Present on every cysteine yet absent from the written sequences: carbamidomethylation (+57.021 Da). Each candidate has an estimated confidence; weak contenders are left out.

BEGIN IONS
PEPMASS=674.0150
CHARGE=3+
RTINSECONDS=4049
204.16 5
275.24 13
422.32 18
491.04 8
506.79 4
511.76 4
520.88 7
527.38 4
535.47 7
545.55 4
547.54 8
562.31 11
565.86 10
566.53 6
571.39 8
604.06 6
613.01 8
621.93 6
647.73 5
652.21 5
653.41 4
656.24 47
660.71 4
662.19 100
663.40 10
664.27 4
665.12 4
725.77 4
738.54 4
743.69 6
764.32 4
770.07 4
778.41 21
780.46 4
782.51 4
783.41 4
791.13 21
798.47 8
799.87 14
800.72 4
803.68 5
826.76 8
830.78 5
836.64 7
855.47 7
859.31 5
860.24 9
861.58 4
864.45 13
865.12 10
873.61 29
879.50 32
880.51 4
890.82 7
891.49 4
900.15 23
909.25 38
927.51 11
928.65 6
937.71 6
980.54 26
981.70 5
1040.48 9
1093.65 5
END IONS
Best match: EKTADGPVEITTDQLFAGK
Estimated confidence: almost certain
Modifications: none
Chemical formula: C88H142N22O32
Calculated monoisotopic mass: 2019.0161 Da
Share of listed intensity explained: 56%
Backbone bonds with an ion: 11 of 18
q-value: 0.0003
Observed mass: 2019.023 Da
Residues the ladder does not order: E1-D5, G6-V8, G18-K19
Fragment annotation: 909.25 -> b17²⁺, 879.50 -> y8, 873.61 -> b16²⁺, 980.54 -> y9, 900.15 -> b17-H2O²⁺, 791.13 -> b15-H2O²⁺, 778.41 -> y7, 422.32 -> y4, 799.87 -> b15²⁺, 275.24 -> y3, 864.45 -> b16-H2O²⁺, 562.31 -> b11-H2O²⁺, 927.51 -> b9, 663.40 -> y6, 1040.48 -> b10, 571.39 -> b11²⁺, 613.01 -> b12-H2O²⁺, 798.47 -> b8, 491.04 -> y9²⁺, 547.54 -> y10²⁺, 535.47 -> y5, 520.88 -> b10²⁺, 621.93 -> b12²⁺, 928.65 -> b9 13C, 1093.65 -> y10, 981.70 -> y9 13C, 204.16 -> y2, 780.46 -> b8-H2O, 880.51 -> y8 13C, 738.54 -> y14²⁺, 527.38 -> b5-H2O, 664.27 -> y6 13C, 861.58 -> y8-H2O

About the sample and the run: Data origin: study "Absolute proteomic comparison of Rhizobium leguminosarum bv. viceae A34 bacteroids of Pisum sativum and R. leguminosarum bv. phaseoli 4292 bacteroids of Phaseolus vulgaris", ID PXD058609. Conditions of this sample: material: root nodule bacteroids. The enzyme used for digestion was trypsin. The peptide ions were fragmented by CID; the mass spectrometer was LTQ Orbitrap. Low-resolution MS/MS; allow 0.5 m/z on fragment masses.